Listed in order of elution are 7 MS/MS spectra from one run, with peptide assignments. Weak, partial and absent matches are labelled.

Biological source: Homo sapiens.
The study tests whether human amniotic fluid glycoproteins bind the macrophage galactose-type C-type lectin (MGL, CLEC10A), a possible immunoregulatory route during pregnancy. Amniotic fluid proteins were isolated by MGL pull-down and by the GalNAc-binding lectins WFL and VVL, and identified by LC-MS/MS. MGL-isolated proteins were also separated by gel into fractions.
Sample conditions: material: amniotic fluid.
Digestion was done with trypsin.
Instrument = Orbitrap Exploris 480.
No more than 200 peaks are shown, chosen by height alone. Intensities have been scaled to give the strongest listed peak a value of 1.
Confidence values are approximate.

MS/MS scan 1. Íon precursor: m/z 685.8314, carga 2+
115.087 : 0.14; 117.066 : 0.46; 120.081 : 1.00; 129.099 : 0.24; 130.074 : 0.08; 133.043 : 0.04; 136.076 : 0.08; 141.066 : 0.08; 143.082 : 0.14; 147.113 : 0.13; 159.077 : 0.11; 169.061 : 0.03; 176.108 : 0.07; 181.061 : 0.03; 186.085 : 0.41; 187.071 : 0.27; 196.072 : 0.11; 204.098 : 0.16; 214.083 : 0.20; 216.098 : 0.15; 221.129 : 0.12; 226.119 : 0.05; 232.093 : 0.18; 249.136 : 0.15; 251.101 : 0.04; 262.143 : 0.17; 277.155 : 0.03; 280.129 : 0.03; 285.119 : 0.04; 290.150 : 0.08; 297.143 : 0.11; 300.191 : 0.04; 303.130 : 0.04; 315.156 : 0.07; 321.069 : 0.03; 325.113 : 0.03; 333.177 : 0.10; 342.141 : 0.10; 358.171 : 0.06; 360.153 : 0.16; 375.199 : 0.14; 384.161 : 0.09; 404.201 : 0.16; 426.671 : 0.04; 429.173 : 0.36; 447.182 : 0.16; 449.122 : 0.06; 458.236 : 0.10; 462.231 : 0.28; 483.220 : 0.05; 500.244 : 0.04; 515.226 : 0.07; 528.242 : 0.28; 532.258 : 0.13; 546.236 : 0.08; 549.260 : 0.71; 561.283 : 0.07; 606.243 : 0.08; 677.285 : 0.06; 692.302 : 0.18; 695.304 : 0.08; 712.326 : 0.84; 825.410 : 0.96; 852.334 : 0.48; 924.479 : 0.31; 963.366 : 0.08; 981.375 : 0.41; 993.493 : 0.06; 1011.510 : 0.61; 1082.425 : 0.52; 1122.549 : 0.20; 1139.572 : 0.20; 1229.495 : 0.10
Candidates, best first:
  [+57.0215]-SSQSVLYSSNNK [moderate, 70%]
Precursor neutral mass: 1369.648 Da
Ions assigned: 117.066 [a1], 136.076 [imm Y], 147.113 [y1], 204.098 [a2], 214.083 [b2-H2O], 216.098 [internal-SQ], 232.093 [b2], 251.101 [internal-YS], 277.155 [internal-LY], 285.119 [internal-SQS-H2O], 300.191 [internal-SVL], 303.130 [internal-SQS], 342.141 [b3-H2O], 358.171 [y3-NH3], 360.153 [b3], 375.199 [y3], 404.201 [y7-H2O 2+], 429.173 [b4-H2O], 447.182 [b4], 462.231 [y4], 528.242 [b5-H2O], 549.260 [y5], 561.283 [y10-H2O 2+], 695.304 [y6-NH3], 712.326 [y6], 825.410 [y7], 924.479 [y8], 993.493 [y9-H2O], 1011.510 [y9], 1122.549 [y10-NH3], 1139.572 [y10]

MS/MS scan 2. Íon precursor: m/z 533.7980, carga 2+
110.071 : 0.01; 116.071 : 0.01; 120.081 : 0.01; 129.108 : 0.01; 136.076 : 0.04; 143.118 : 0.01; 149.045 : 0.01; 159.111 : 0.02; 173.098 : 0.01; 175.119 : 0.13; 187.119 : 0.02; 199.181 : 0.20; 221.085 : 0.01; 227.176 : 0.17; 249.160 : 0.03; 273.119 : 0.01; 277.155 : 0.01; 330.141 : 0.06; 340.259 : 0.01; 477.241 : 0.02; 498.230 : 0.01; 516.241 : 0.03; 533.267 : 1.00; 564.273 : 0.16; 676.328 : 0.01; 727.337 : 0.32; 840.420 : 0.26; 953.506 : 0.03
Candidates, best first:
  LILEH[+57.0215]QEK [very weak, 20%]
  LILEHQE[+57.0215]K [very weak, 5%]
  LILE[+57.0215]HQEK [very weak, 5%]
Same sequence; the site is what is uncertain.
Precursor neutral mass: 1065.581 Da
Ions assigned for the first candidate: 110.071 [imm H], 199.181 [a2], 227.176 [b2], 340.259 [b3], 727.337 [y5], 840.420 [y6], 953.506 [y7]

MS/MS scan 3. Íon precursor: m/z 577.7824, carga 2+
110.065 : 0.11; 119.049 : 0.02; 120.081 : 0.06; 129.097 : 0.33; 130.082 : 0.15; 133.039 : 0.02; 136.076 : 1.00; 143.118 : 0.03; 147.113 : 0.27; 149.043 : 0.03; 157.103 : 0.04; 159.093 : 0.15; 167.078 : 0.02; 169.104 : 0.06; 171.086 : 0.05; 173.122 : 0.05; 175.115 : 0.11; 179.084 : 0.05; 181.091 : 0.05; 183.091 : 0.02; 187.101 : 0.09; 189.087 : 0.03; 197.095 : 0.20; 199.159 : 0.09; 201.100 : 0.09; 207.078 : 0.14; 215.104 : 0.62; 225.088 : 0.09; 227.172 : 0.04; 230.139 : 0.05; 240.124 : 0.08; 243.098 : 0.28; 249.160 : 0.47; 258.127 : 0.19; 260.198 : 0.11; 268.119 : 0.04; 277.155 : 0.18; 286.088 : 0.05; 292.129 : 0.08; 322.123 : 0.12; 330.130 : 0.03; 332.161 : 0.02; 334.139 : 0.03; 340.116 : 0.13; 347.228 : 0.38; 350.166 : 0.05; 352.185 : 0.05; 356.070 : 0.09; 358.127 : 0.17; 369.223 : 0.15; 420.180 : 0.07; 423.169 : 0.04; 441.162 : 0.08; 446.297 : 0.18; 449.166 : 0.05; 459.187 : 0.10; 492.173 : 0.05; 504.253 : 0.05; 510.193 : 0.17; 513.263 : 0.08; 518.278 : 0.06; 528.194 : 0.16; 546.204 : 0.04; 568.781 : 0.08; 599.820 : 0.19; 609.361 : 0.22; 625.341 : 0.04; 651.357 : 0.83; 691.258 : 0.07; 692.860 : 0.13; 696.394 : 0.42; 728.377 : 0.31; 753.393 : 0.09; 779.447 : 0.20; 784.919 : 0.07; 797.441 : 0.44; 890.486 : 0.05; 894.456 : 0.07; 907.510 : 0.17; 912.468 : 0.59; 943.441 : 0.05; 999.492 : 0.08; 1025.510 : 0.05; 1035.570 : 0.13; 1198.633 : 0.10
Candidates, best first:
  [+26.0157]-ESDTSYVSLK [strong, 85%]
Intensity explained: 45%
Cleavages seen: 9 of 9
Precursor neutral mass: 1153.550 Da
Ions assigned: 136.076 [imm Y], 147.113 [y1], 189.087 [internal-TS], 215.104 [a2], 225.088 [b2-H2O], 243.098 [b2], 260.198 [y2], 330.130 [a3], 340.116 [b3-H2O], 347.228 [y3], 358.127 [b3], 441.162 [b4-H2O], 446.297 [y4], 528.194 [b5-H2O], 546.204 [b5], 568.781 [precursor-H2O 2+], 609.361 [y5], 691.258 [b6-H2O], 696.394 [y6], 797.441 [y7], 894.456 [y8-H2O], 912.468 [y8], 999.492 [y9]

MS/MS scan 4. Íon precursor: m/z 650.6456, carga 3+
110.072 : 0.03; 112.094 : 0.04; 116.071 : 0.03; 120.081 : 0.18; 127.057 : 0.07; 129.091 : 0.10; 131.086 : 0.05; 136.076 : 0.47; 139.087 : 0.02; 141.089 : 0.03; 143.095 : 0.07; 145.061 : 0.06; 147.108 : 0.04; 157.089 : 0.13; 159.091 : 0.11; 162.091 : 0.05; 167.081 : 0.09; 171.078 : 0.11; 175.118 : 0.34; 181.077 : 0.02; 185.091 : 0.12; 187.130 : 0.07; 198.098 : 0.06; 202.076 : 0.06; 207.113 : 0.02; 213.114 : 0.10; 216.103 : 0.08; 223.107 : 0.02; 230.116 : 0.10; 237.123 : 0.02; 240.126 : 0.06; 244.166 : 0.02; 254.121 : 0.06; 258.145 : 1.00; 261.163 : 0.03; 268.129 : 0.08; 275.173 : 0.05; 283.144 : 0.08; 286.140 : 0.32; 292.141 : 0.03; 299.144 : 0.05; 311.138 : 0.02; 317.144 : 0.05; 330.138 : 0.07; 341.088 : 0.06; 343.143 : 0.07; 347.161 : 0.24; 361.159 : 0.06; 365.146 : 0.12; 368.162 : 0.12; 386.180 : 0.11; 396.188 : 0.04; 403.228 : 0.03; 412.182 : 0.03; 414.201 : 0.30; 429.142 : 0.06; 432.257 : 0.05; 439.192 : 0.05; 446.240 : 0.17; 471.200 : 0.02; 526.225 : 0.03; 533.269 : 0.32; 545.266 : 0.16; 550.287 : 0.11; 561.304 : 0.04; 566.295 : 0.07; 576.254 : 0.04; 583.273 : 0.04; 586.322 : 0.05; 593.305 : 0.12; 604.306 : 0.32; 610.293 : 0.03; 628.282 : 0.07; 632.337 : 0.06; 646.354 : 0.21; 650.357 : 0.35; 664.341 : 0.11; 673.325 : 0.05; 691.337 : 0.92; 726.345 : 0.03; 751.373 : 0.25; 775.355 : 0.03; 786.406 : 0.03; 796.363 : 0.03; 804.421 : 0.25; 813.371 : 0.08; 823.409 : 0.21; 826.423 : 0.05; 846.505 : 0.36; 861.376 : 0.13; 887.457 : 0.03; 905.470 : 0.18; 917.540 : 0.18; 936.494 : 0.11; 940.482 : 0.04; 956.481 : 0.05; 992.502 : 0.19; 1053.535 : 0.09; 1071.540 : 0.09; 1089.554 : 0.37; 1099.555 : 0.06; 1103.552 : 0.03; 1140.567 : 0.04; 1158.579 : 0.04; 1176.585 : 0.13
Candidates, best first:
  [+57.0215]-DIQMTQSPSTLSASVGDR [weak, 50%]
  D[+57.0215]IQMTQSPSTLSASVGDR [very weak, 25%]
Same sequence; the site is what is uncertain.
Precursor neutral mass: 1948.915 Da
Ions assigned for the first candidate: 145.061 [a1], 167.081 [internal-SP-H2O], 175.118 [y1], 185.091 [internal-SP], 230.116 [internal-TQ], 258.145 [a2], 268.129 [b2-H2O], 286.140 [b2], 317.144 [internal-TQS], 330.138 [y3-NH3], 396.188 [b3-H2O], 414.201 [b3], 446.240 [y4], 533.269 [y5], 604.306 [y6], 628.282 [b5-H2O], 673.325 [y7-H2O], 691.337 [y7], 786.406 [y8-H2O], 804.421 [y8], 861.376 [b7], 887.457 [y9-H2O], 905.470 [y9], 992.502 [y10], 1071.540 [y11-H2O], 1089.554 [y11], 1158.579 [y12-H2O], 1176.585 [y12]

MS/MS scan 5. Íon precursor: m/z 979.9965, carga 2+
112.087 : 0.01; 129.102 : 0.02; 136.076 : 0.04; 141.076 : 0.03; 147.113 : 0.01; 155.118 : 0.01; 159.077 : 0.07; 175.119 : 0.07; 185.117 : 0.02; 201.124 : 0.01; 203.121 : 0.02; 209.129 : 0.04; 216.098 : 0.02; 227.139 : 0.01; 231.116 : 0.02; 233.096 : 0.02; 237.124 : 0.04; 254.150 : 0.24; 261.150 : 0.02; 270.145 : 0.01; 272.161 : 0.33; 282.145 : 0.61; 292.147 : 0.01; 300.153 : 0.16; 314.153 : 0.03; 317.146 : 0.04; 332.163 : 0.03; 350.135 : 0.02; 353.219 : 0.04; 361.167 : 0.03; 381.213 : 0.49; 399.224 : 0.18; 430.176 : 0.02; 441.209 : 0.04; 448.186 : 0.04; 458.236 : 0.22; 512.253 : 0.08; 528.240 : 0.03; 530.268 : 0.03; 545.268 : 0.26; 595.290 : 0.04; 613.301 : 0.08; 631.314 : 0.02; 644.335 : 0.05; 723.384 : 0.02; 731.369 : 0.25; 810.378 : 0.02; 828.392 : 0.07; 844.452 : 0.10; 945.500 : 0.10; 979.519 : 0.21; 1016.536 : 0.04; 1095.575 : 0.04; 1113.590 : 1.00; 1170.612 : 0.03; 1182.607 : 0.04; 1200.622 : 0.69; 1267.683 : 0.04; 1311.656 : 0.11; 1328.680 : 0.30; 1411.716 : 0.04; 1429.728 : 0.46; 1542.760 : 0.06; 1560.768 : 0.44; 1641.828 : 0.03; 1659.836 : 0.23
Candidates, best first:
  GEIVMTQSPATLSVSPGER [strong, 95%]
Intensity explained: 88%
Cleavages seen: 14 of 18
Precursor neutral mass: 1957.978 Da
Termini: one end was not made by the enzyme
Ions assigned: 112.087 [imm R-NH3], 159.077 [a2], 175.119 [y1], 201.124 [internal-LS], 203.121 [internal-VM-CO], 216.098 [internal-QS], 231.116 [internal-VM], 233.096 [internal-MT], 270.145 [internal-PAT], 272.161 [a3], 282.145 [b3-H2O], 300.153 [b3], 314.153 [internal-VMT-H2O], 317.146 [internal-TQS], 332.163 [internal-VMT], 381.213 [b4-H2O], 399.224 [b4], 441.209 [y4-NH3], 448.186 [internal-MTQS], 458.236 [y4], 512.253 [b5-H2O], 528.240 [y5-NH3], 530.268 [b5], 545.268 [y5], 613.301 [b6-H2O], 631.314 [b6], 644.335 [y6], 731.369 [y7], 828.392 [b8-H2O], 844.452 [y8], 945.500 [y9], 1016.536 [y10], 1095.575 [y11-H2O], 1113.590 [y11], 1182.607 [y12-H2O], 1200.622 [y12], 1311.656 [y13-NH3], 1328.680 [y13], 1411.716 [y14-H2O], 1429.728 [y14], 1542.760 [y15-H2O], 1560.768 [y15], 1641.828 [y16-H2O], 1659.836 [y16]

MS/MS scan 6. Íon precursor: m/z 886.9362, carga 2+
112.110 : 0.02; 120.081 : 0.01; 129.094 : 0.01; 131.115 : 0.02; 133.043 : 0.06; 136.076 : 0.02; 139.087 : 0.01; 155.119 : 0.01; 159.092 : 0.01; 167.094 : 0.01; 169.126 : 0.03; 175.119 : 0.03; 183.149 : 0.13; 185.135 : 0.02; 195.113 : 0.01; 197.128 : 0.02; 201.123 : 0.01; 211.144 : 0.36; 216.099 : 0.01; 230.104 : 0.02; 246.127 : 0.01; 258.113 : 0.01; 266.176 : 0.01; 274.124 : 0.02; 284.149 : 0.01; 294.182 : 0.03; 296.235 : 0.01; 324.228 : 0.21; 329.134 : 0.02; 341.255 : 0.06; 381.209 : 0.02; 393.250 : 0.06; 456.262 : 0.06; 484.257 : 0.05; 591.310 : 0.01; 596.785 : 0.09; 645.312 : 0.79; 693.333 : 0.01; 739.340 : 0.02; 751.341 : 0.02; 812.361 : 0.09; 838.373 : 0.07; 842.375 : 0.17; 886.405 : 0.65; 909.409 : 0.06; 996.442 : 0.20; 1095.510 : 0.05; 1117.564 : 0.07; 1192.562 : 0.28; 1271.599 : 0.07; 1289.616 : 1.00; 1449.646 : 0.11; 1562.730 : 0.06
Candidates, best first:
  [+26.0157]-LALC[+57.0215]PPVSASC[+57.0215]SEVTR [strong, 85%]
Intensity explained: 73%
Cleavages seen: 11 of 15
Precursor neutral mass: 1771.858 Da
Ions assigned: 112.110 [a1], 133.043 [imm C(cam)], 175.119 [y1], 183.149 [a2], 195.113 [internal-PP], 197.128 [internal-PV], 201.123 [internal-VT], 211.144 [b2], 246.127 [internal-LC[+57.0215]-CO], 274.124 [internal-LC[+57.0215]], 294.182 [internal-PPV], 296.235 [a3], 324.228 [b3], 456.262 [a4], 484.257 [b4], 591.310 [y5], 596.785 [y11 2+], 645.312 [y12 2+], 751.341 [y6], 838.373 [y7], 909.409 [y8], 996.442 [y9], 1095.510 [y10], 1192.562 [y11], 1271.599 [y12-H2O], 1289.616 [y12], 1449.646 [y13], 1562.730 [y14]

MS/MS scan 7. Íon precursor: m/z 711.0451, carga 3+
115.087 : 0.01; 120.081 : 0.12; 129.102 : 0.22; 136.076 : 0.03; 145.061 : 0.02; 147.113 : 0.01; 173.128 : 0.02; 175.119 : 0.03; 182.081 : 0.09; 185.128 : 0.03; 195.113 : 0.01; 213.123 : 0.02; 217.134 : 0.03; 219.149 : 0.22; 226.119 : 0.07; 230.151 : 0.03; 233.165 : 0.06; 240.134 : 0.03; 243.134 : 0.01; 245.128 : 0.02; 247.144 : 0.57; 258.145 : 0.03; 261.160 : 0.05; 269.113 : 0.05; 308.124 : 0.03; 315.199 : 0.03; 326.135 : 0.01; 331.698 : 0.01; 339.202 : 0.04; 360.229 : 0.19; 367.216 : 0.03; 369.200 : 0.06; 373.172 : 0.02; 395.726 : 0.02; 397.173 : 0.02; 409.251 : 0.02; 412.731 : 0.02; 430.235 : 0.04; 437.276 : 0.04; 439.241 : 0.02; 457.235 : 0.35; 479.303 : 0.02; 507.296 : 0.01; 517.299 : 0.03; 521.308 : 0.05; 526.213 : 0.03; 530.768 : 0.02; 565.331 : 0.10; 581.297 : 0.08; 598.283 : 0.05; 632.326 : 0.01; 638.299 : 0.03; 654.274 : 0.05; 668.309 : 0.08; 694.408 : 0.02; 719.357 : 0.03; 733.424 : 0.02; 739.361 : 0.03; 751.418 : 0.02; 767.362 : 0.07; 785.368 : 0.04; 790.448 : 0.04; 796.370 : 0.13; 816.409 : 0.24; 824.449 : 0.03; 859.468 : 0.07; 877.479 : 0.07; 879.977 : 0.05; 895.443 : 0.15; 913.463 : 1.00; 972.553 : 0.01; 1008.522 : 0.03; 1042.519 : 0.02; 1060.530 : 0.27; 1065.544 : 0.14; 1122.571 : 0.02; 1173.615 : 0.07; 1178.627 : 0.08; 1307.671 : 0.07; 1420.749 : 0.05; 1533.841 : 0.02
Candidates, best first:
  [+57.0215]-VTDPQLLELGLVQSPDGHR [moderate, 70%]
Precursor neutral mass: 2130.113 Da
Ions assigned: 129.102 [a1], 175.119 [y1], 230.151 [a2], 240.134 [b2-H2O], 258.145 [b2], 339.202 [internal-PQL], 369.200 [y3], 373.172 [b3], 598.283 [b5], 668.309 [y6], 796.370 [y7], 824.449 [b7], 879.977 [y16 2+], 895.443 [y8], 1008.522 [y9], 1065.544 [y10], 1178.627 [y11], 1307.671 [y12], 1420.749 [y13], 1533.841 [y14]